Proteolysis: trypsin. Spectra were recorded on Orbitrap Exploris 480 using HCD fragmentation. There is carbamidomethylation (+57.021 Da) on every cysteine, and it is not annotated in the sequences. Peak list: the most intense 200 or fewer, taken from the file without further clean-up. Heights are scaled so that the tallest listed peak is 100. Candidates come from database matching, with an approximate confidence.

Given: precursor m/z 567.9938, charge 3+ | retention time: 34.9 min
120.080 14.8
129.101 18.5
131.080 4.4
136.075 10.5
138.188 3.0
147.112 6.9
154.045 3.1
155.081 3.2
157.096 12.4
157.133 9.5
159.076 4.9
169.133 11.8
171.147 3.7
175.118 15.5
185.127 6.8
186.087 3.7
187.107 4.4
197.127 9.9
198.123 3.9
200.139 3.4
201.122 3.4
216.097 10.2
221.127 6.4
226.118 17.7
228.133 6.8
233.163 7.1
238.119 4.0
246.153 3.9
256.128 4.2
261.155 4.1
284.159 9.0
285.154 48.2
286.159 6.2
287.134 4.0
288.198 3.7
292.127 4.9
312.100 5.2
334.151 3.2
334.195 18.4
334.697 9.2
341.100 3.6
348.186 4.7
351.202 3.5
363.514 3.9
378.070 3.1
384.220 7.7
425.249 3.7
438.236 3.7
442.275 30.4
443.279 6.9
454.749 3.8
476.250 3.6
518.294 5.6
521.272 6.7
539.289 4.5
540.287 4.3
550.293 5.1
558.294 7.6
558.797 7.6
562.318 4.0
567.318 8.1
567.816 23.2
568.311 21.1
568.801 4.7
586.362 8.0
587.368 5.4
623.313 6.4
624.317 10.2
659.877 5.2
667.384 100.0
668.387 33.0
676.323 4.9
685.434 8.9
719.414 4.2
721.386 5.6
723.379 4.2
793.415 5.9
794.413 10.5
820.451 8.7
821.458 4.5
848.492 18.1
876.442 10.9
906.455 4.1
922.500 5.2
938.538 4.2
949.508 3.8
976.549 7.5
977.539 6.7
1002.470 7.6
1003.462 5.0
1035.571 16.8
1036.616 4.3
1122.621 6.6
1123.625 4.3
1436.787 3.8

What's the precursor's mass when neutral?
Evaluating 3 × (m/z − 1.00728) gives 1700.960 Da.

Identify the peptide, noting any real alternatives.
GVQVPVSPGTIPQPVAR
Estimated probability: 99%

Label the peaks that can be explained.
667.384 -> b7; 285.154 -> b3; 668.387 -> b7 13C; 442.275 -> y4; 129.101 -> a2; 334.195 -> y6++; 226.118 -> int PQ; 1035.571 -> b11; 175.118 -> y1; 157.096 -> b2; 169.133 -> int VP-CO; 197.127 -> int VP; 334.697 -> y6++ 13C; 284.159 -> int PVS; 384.220 -> b4; 443.279 -> y4 13C; 228.133 -> int VQ; 1122.621 -> y11; 286.159 -> b3 13C; 518.294 -> y10++; 659.877 -> y13++; 922.500 -> b10; 159.076 -> int GT; 187.107 -> int VS; 131.080 -> int GT-CO; 1123.625 -> y11 13C; 938.538 -> y9; 256.128 -> int PGT; 238.119 -> int PGT-H2O; 562.318 -> parent-NH3+++; 246.153 -> y2; 198.123 -> int PQ-CO; 438.236 -> int PVSPG; 425.249 -> y4-NH3; 200.139 -> int VQ-CO; 155.081 -> int PG

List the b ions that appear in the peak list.
b2, b3, b4, b7, b10 and b11.

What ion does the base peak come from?
Assignment for m/z 667.384: b7, i.e. the first 7 residues (GVQVPVS), charge 1+.

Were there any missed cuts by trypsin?
No missed cleavages.